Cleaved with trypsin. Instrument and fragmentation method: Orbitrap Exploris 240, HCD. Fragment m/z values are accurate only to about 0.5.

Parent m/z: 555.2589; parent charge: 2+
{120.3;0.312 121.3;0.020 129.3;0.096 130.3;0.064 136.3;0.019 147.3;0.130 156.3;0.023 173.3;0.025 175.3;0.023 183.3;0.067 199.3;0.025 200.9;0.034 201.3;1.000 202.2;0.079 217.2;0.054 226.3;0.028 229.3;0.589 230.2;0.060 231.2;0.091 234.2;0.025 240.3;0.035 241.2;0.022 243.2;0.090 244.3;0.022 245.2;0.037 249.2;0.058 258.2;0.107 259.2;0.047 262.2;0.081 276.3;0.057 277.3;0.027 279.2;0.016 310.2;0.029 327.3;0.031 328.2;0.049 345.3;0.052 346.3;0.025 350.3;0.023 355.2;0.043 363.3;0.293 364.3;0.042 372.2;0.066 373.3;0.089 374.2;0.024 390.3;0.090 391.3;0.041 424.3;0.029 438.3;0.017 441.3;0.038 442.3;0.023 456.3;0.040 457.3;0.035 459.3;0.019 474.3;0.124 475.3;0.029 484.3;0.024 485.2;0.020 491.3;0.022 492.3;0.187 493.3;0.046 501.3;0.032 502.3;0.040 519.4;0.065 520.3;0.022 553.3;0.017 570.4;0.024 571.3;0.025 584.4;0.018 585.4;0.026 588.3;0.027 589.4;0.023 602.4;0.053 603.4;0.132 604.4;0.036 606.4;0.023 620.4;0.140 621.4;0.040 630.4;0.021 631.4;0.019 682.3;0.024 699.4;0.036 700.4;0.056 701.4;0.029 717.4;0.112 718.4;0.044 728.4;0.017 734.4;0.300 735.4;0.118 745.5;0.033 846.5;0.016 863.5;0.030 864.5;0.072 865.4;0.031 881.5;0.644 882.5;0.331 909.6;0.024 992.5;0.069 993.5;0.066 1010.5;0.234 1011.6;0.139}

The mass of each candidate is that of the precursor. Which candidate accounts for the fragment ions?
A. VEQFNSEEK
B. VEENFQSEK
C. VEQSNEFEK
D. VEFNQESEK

Option: D; peptide: VEFNQESEK. Series b and y, matched ions: 8 for A, 8 for B, 6 for C and 11 for D.

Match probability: 99%
Assigned peaks:
147.3 → y1
276.3 → y2
363.3 → y3
492.3 → y4
620.4 → y5
734.4 → y6
881.5 → y7
1010.5 → y8
229.3 → b2
258.2 → y2-18
345.3 → y3-18
474.3 → y4-18
602.4 → y5-18
603.4 → y5-17
717.4 → y6-17
863.5 → y7-18
864.5 → y7-17
992.5 → y8-18
201.3 → a2
120.3 → F immonium
364.3 → y3 13C
493.3 → y4 13C
604.4 → y5-17 13C
621.4 → y5 13C
718.4 → y6-17 13C
735.4 → y6 13C
865.4 → y7-17 13C
882.5 → y7 13C
1011.6 → y8 13C